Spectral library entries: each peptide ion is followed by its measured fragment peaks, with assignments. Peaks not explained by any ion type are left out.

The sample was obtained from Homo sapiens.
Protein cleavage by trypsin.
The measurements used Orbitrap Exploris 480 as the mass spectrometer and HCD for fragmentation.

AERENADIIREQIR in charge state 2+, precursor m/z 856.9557
175.119	4	y1
357.189	3	b3
416.262	3	y3
464.290	1	y7++
486.231	2	b4
527.294	1	y4-H2O
545.306	2	y4
600.271	1	b5
669.863	1	y11-H2O++
678.867	1	y11++
713.353	2	b12++
748.402	3	y12-NH3++
756.913	8	y12++
769.898	4	b13++
786.337	14	b7
847.952	42	p-H2O++
848.443	100	p-NH3++
899.415	1	b8
910.539	2	y7-NH3
927.569	10	y7
1025.573	2	y8-NH3
1168.619	2	b10
1297.655	1	b11
1356.713	1	y11
Chance of being right: 0.99

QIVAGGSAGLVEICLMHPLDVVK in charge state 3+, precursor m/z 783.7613
129.102	70	y1-H2O
130.086	25	y1-NH3
147.113	55	y1
173.128	29	y3++
214.155	96	a2
225.124	17	b2-NH3
228.134	29	int(VAG)
242.150	100	b2
324.193	31	b3-NH3
341.218	24	b3
509.281	21	b6-NH3
670.414	52	y6
723.375	22	b9-H2O
807.468	27	y7
836.454	25	b10-H2O
938.503	24	y8
960.514	20	y19-H2O++
1154.601	43	y10
1267.693	23	y11
1396.726	44	y12
1495.807	38	y13
Chance of being right: 0.99

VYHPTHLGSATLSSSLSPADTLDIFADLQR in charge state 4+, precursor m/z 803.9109
120.081	36	imm. F
136.076	38	imm. Y
141.103	9	int(PA-CO)
169.097	13	int(PA)
175.119	22	y1
185.092	9	int(SP)
201.123	14	int(LS)
284.124	36	int(PAD)
303.177	9	y2
371.155	10	int(SPAD)
385.171	14	int(PADT)
400.198	28	b3
416.262	27	y3
531.293	23	y4
573.789	28	b11-H2O++
582.791	19	b11++
602.325	49	y5
613.283	31	int(PADTLD)
630.330	14	b12-H2O++
639.332	15	b12++
673.843	13	b13-H2O++
682.850	19	b13++
708.356	16	b21+++
726.368	9	b14++
738.375	10	y28++++
749.394	100	y6
760.880	34	b15-H2O++
769.881	13	b15++
817.420	17	b16-H2O++
860.940	21	b17-H2O++
862.477	39	y7
869.941	29	b17++
977.504	97	y8
1090.586	19	y9
1176.077	11	b23++
1191.636	10	y10
1306.664	13	y11
1474.750	10	y13
1738.873	10	b17
Chance of being right: 0.99